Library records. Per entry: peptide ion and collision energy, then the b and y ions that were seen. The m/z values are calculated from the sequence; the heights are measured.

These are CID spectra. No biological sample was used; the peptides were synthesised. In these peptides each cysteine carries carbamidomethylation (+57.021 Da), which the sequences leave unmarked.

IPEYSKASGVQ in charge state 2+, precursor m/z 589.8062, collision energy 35
[211.14,2%] = b2
[340.19,2%] = b3
[390.20,3%] = y4
[461.24,1%] = y5
[484.74,1%] = y9^2
[503.25,5%] = b4
[516.77,3%] = b10^2
[533.26,100%] = y10^2
[676.36,8%] = y7
[718.38,1%] = b6
[789.41,1%] = b7
[839.43,12%] = y8
[876.45,2%] = b8
[968.47,11%] = y9
[1032.54,10%] = b10
[1065.52,3%] = y10

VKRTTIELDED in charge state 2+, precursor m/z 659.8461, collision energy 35
[228.17,1%] = b2
[263.09,4%] = y2
[378.11,4%] = y3
[384.27,5%] = b3
[414.75,5%] = b7^2
[471.29,16%] = b8^2
[485.32,3%] = b4
[491.20,5%] = y4
[528.81,100%] = b9^2
[546.26,1%] = y9^2
[586.37,5%] = b5
[593.33,65%] = b10^2
[610.31,5%] = y10^2
[620.24,7%] = y5
[699.45,23%] = b6
[733.33,2%] = y6
[828.49,33%] = b7
[935.42,1%] = y8
[941.58,32%] = b8
[1056.60,26%] = b9
[1091.52,6%] = y9

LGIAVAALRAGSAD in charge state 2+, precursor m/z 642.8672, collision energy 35
[205.08,4%] = y2
[284.20,8%] = b3
[292.11,11%] = y3
[349.14,7%] = y4
[355.23,14%] = b4
[420.17,35%] = y5
[433.28,2%] = b9^2
[454.30,30%] = b5
[465.75,1%] = y10^2
[468.80,3%] = b10^2
[497.31,23%] = b11^2
[501.27,3%] = y11^2
[525.34,29%] = b6
[540.83,30%] = b12^2
[557.81,5%] = y12^2
[576.27,82%] = y6
[586.33,4%] = y13^2
[596.38,32%] = b7
[689.36,50%] = y7
[709.46,35%] = b8
[760.39,65%] = y8
[831.43,100%] = y9
[865.56,78%] = b9
[930.50,30%] = y10
[936.60,29%] = b10
[993.62,43%] = b11
[1001.54,15%] = y11
[1080.65,13%] = b12

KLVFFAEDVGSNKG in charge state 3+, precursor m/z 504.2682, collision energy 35
[281.15,4%] = y6^2
[318.18,4%] = y3
[338.67,4%] = y7^2
[341.25,8%] = b3
[353.72,6%] = b6^2
[403.19,4%] = y8^2
[405.21,14%] = y4
[418.24,12%] = b7^2
[438.71,2%] = y9^2
[462.23,100%] = y5
[475.75,28%] = b8^2
[488.32,10%] = b4
[525.29,74%] = b9^2
[553.80,22%] = b10^2
[561.30,6%] = y6
[585.77,4%] = y11^2
[597.31,4%] = b11^2
[635.39,8%] = b5
[654.34,4%] = b12^2
[676.33,6%] = y7
[706.43,8%] = b6
[718.38,96%] = b13^2
[835.47,8%] = b7
[950.50,26%] = b8

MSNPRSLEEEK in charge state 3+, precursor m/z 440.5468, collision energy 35
[147.11,2%] = y1
[219.08,6%] = b2
[276.16,10%] = y2
[293.64,3%] = b5^2
[333.12,2%] = b3
[393.70,1%] = b7^2
[405.20,2%] = y3
[430.18,4%] = b4
[458.22,1%] = b8^2
[494.26,25%] = y8^2
[522.74,6%] = b9^2
[534.24,3%] = y4
[551.28,59%] = y9^2
[586.28,9%] = b5
[587.26,8%] = b10^2
[594.80,100%] = y10^2
[734.36,2%] = y6

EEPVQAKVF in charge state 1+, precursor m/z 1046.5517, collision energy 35
[393.25,5%] = y3
[464.29,7%] = y4
[583.27,7%] = b5
[592.35,7%] = y5
[654.31,29%] = b6
[782.40,7%] = b7
[788.47,42%] = y7
[881.47,100%] = b8
[917.51,4%] = y8

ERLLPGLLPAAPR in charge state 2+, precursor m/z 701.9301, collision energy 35
[272.17,6%] = y2
[286.15,13%] = b2
[333.70,2%] = b6^2
[343.21,3%] = y3
[369.24,2%] = y7^2
[390.24,2%] = b7^2
[397.75,2%] = y8^2
[399.24,6%] = b3
[414.25,5%] = y4
[446.78,3%] = b8^2
[495.31,6%] = b9^2
[502.82,3%] = y10^2
[511.30,25%] = y5
[512.32,19%] = b4
[530.83,5%] = b10^2
[559.36,3%] = y11^2
[566.35,8%] = b11^2
[609.37,10%] = b5
[614.87,6%] = b12^2
[624.38,16%] = y6
[637.41,98%] = y12^2
[666.39,14%] = b6
[737.47,6%] = y7
[779.48,10%] = b7
[794.49,6%] = y8
[891.54,100%] = y9
[892.56,73%] = b8
[1004.63,19%] = y10
[1060.65,8%] = b10
[1117.71,32%] = y11
[1131.69,21%] = b11
[1228.74,6%] = b12

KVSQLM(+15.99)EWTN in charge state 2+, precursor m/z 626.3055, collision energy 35
[228.17,8%] = b2
[234.11,33%] = y2
[315.20,7%] = b3
[416.72,5%] = b7^2
[420.19,15%] = y3
[443.26,12%] = b4
[509.75,17%] = b8^2
[549.23,29%] = y4
[556.35,37%] = b5
[560.28,62%] = b9^2
[696.27,30%] = y5
[703.38,48%] = b6
[809.35,20%] = y6
[832.42,40%] = b7
[937.41,12%] = y7
[1018.50,100%] = b8
[1024.44,24%] = y8
[1119.55,75%] = b9
[1123.51,3%] = y9